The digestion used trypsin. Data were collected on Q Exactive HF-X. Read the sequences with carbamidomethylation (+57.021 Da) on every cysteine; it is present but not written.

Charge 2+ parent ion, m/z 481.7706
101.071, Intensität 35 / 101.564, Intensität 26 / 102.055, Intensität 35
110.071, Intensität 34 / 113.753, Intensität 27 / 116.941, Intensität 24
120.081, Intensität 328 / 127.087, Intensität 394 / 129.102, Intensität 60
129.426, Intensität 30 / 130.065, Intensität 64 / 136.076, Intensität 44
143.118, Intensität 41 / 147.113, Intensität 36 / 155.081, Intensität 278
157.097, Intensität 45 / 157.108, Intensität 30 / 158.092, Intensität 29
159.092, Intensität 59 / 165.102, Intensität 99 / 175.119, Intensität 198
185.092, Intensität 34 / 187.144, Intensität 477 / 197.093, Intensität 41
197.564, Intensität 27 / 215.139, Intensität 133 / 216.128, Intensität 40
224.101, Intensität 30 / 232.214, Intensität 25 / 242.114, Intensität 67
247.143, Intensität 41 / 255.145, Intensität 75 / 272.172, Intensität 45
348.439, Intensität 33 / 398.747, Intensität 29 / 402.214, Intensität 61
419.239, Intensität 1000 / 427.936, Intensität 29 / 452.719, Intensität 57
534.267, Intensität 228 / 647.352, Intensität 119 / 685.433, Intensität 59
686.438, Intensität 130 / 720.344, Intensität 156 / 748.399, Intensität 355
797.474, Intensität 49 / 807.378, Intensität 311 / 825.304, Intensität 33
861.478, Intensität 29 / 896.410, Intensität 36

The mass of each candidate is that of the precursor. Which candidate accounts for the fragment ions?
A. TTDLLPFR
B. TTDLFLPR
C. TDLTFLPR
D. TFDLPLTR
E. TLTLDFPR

TLTLDFPR, candidate E. Ion types: b and y; matched: 3 for A, 3 for B, 3 for C, 2 for D and 8 for E.

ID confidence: almost certain, 99%
Labelled peaks:
* 175.12 = y1
* 272.17 = y2
* 419.24 = y3
* 534.27 = y4
* 647.35 = y5
* 748.40 = y6
* 861.48 = y7
* 215.14 = b2
* 157.11 = y1-H2O
* 158.09 = y1-NH3
* 255.15 = y2-NH3
* 402.21 = y3-NH3
* 187.14 = a2
* 120.08 = imm. F